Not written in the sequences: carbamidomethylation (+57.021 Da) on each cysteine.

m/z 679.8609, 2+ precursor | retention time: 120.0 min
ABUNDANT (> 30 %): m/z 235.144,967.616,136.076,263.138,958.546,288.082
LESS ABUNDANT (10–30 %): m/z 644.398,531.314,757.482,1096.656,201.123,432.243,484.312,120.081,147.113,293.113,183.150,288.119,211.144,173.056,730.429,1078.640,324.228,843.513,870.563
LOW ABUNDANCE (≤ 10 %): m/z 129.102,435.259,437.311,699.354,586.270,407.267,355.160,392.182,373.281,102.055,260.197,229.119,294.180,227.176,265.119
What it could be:
- GDDIDLDELLLK [99%]
Mods: none
Elemental formula: C59H99N13O23
Theoretical neutral mass: 1357.6977 Da
Bonds covered: 8 of 11
Measured neutral mass: 1357.707 Da
Order not fixed by the main ion series: G1-D2, D7-L9
Fragment matches: 102.055 is imm. E | 129.102 is y1-H2O | 147.113 is y1 | 173.056 is b2 | 260.197 is y2 | 288.082 is b3 | 373.281 is y3 | 730.429 is y6 | 843.513 is y7 | 958.546 is y8

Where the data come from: Protein cleavage by trypsin. Fragmentation: HCD.